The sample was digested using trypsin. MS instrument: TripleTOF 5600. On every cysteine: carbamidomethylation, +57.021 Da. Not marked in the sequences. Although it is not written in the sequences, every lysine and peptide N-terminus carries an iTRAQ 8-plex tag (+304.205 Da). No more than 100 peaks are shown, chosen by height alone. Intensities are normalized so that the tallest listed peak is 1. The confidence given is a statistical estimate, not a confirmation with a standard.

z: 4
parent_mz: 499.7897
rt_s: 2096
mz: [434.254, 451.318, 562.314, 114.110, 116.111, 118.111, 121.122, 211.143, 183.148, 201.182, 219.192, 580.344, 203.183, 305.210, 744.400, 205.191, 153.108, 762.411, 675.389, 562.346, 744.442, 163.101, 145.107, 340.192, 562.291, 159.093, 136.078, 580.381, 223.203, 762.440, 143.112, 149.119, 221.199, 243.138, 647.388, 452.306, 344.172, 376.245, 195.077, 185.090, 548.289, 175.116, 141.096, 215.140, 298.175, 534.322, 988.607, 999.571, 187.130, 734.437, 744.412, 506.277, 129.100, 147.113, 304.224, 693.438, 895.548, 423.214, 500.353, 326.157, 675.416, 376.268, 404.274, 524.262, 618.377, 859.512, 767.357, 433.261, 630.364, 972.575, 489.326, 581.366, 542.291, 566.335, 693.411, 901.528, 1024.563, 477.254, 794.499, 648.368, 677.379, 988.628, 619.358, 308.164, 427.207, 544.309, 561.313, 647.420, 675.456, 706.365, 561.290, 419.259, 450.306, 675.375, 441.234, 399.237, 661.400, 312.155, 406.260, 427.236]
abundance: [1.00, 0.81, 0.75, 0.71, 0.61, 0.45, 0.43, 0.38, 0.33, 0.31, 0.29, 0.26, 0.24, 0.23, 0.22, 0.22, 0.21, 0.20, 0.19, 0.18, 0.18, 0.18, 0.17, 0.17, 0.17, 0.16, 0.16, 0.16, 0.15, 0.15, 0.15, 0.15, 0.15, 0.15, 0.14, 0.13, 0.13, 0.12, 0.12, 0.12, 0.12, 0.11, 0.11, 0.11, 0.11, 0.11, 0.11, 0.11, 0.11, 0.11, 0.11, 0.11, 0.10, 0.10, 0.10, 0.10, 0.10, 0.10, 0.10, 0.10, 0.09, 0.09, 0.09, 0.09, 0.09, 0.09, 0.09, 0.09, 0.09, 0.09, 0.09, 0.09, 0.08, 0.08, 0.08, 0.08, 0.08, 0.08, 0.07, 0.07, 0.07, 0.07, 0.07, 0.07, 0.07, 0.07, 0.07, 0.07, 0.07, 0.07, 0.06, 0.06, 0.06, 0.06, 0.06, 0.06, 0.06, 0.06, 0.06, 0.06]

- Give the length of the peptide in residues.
  The peptide is 12 residues long.

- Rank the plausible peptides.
  EQLSPLETTLEK (confidence 99%)

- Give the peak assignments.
  y1 451.318, y3 693.438, y4 794.499, y5 895.548, y6 1024.563, b1 434.254, b2 562.314, b3 675.389, b4 762.440, b6 972.575, y2-H2O 562.346, b2-H2O 544.309, b4-H2O 744.412, a1 406.260, a2 534.322, a4 734.437, int LSP 298.175, int PLET 441.234, tag ion 305.210, reporter ion 114.110, reporter ion 116.111, reporter ion 118.111, reporter ion 121.122

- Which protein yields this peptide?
  Zinc-hook domain-containing protein (RAD50, A0ABI7ZEA7), residues 910 to 921.

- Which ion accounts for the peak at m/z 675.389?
  That's b3 at m/z 675.389, in other words the first 3 residues (EQL), charge 1+.